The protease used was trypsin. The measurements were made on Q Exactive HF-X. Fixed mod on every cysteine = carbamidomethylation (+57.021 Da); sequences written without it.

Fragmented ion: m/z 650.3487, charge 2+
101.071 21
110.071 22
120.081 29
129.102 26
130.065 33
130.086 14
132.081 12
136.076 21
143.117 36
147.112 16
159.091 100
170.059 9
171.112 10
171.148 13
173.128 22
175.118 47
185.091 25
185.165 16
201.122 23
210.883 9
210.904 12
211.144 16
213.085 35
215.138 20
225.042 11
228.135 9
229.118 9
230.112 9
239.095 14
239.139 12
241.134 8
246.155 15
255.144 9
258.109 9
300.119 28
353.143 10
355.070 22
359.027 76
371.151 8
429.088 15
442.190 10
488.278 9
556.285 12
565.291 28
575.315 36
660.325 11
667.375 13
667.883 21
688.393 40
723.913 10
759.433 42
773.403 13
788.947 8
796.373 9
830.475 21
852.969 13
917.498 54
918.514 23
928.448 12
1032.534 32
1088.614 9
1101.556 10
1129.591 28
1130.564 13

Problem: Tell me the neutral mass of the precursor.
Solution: 1298.683 Da [(m/z − 1.00728) × 2].

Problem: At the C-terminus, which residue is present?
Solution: Arginine, R.

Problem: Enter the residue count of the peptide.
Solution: Residue count: 13.

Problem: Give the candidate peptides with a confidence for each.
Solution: AVPDSAALSELAR 99%

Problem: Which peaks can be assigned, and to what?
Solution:
917.498,y9
175.118,y1
759.433,y7
688.393,y6
143.117,a2
575.315,y5
1032.534,y10
300.119,PDS internal
565.291,y11++
1129.591,y11
830.475,y8
246.155,y2
556.285,y11-H2O++
171.112,b2
442.190,PDSAA internal
488.278,y4
230.112,SAA internal